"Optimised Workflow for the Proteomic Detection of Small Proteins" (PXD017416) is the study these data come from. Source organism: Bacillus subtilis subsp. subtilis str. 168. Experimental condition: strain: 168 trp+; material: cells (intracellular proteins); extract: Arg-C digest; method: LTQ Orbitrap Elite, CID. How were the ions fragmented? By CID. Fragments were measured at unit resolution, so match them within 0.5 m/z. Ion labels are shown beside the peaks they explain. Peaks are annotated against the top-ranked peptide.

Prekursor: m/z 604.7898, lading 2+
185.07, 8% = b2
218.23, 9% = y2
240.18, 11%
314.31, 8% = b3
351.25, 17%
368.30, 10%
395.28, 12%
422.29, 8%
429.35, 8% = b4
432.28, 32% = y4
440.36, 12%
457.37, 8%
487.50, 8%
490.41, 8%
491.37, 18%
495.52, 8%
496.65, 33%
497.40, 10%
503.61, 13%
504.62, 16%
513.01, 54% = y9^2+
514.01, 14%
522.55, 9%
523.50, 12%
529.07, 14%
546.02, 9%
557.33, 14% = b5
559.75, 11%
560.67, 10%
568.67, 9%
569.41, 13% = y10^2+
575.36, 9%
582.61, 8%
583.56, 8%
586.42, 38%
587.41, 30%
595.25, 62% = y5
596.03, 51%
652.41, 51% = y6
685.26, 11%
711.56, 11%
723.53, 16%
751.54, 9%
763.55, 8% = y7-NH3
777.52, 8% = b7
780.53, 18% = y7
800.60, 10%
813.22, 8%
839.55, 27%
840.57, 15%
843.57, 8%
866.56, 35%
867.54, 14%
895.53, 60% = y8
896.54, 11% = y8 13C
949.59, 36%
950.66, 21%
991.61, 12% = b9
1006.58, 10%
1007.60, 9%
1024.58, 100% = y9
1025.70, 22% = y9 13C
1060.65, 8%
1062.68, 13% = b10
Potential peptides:
* AIEDQGYDVAK (confidence 99%)
Formula: C52H81N13O20
Error: -5.8 ppm
Explained intensity: 43%
Bond coverage: 9 of 10
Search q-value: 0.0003
Protein match: Copper chaperone CopZ (copZ, O32221)
Residues: 59-69
Peptide ends: one end was not made by the enzyme
Stretches of unproven order: D8-V9